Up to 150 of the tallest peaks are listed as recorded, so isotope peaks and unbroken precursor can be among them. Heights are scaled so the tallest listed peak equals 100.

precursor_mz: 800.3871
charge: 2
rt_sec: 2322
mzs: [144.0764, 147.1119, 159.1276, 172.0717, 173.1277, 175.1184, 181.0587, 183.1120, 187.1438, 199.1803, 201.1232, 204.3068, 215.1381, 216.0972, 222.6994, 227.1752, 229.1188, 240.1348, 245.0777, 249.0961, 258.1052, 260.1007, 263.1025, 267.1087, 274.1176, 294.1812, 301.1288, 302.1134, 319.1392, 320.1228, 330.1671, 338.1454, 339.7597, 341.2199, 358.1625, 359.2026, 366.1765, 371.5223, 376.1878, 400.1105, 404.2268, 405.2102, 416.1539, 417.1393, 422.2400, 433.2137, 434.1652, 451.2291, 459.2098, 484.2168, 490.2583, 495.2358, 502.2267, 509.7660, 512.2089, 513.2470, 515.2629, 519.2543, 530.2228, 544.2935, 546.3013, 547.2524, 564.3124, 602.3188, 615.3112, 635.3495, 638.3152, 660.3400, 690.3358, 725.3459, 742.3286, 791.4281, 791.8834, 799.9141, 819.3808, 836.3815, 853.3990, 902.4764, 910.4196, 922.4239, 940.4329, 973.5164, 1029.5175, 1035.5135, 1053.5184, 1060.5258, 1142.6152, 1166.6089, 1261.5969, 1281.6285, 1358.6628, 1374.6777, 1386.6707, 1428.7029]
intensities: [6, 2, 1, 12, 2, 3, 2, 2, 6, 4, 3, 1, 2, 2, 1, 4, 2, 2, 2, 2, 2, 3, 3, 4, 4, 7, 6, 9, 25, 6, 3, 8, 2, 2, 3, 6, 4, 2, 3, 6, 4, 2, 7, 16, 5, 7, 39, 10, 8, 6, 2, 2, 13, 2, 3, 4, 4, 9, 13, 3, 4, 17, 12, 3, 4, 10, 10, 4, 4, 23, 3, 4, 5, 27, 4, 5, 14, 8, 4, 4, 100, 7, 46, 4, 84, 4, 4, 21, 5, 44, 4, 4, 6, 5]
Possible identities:
  NGFDIISQSSEQFK	high, 99%
Formula: C70H106N18O25
Calculated mass: 1598.7577 Da
Mass error: +1.2 ppm
Explained intensity: 64%
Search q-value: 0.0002
Order taken from the database: N1-G2, S10-E11
Explained peaks: 940.4329 = y(8), 1053.5184 = y(9), 1281.6285 = y(11), 434.1652 = b(4), 319.1392 = b(3), 725.3459 = y(6), 1166.6089 = y(10), 547.2524 = b(5), 417.1393 = b(4)-NH3, 853.3990 = y(7), 530.2228 = b(5)-NH3, 172.0717 = b(2), 638.3152 = y(5), 519.2543 = a(5), 302.1134 = b(3)-NH3, 294.1812 = y(2), 416.1539 = b(4)-H2O, 301.1288 = b(3)-H2O, 320.1228 = int(GFD), 144.0764 = a(2), 1428.7029 = y(12), 422.2400 = y(3), 836.3815 = y(7)-NH3, 791.8834 = precursor-NH3^2, 227.1752 = int(II), 404.2268 = y(3)-H2O, 199.1803 = int(II-CO), 660.3400 = b(6), 1035.5135 = y(9)-H2O, 922.4239 = y(8)-H2O, 376.1878 = int(FDI), 201.1232 = int(IS), 263.1025 = int(FD), 229.1188 = int(DI), 405.2102 = y(3)-NH3, 216.0972 = int(SQ), 173.1277 = int(IS-CO), 183.1120 = int(IS-H2O), 147.1119 = y(1)

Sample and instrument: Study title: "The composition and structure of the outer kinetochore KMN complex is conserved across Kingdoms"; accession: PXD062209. Organism: Arabidopsis thaliana. Arabidopsis cell cultures expressing GSrhino-tagged baits; GSrhino affinity pull-down, on-bead tryptic digestion; LC-MS/MS on Q Exactive; NSAF-based filtering against a control AP-MS dataset. Sample conditions: material: cell suspension culture; extract: GSrhino affinity purification, on-bead digest. Protease for the digest: trypsin. The peptides were measured on Q Exactive.